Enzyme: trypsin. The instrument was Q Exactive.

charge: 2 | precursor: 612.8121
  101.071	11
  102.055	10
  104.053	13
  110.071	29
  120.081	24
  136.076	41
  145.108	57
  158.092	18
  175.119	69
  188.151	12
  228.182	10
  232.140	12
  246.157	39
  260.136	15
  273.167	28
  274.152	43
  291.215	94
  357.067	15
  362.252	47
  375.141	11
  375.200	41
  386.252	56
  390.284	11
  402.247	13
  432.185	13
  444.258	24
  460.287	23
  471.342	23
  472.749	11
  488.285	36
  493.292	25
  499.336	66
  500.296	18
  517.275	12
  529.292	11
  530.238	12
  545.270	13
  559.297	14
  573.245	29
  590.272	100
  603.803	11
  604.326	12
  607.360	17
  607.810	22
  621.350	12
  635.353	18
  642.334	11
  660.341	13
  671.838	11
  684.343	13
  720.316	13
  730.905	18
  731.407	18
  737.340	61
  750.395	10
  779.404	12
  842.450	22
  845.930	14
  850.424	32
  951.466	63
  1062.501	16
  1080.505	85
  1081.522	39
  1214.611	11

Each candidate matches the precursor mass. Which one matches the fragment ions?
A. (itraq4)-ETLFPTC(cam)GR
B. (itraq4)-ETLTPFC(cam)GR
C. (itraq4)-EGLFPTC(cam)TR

A.

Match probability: 0.99
Matched peaks: y1 +R at 175.12, y2 +G at 232.14, y5 +PTC(cam) at 590.27, y6 +F at 737.34, y7 +L at 850.42, y8 +T at 951.47, b1 +(itraq4)-E at 274.15, b2 +T at 375.20, b3 +L at 488.29, b4 +F at 635.35, y1-17 at 158.09, y3-17 at 375.14, y5-17 at 573.25, y6-17 at 720.32, a1 at 246.16, a3 at 460.29, a4 at 607.36, parent-18(2+) at 603.80, Imm-E at 102.06, Imm-F at 120.08, intact tag at 145.11